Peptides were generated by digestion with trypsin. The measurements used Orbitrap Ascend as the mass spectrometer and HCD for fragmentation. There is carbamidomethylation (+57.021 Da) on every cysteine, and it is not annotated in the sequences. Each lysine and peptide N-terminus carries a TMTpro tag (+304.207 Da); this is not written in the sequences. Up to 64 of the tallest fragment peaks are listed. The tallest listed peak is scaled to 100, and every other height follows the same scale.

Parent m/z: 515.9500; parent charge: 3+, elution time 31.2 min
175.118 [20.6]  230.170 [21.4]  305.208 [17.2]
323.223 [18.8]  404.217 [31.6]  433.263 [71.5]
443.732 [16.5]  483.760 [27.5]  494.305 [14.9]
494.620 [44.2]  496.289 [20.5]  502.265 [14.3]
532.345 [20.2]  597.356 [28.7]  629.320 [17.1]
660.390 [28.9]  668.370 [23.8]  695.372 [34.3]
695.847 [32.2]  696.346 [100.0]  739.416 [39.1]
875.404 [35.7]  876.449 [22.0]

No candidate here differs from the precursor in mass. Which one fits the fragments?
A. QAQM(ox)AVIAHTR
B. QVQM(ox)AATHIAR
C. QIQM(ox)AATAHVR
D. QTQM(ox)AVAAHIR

Chosen: B (QVQM(ox)AATHIAR).

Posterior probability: 99%
Fragment ions:
| m/z | ion |
|---|---|
| 175.118 | y1 +R |
| 597.356 | y5 |
| 739.416 | y7 +AA |
| 443.732 | y8 2+ +M(ox) |
| 532.345 | b2 +QV |
| 660.390 | b3 +Q |
| 494.620 | precursor-CH4SO 3+ |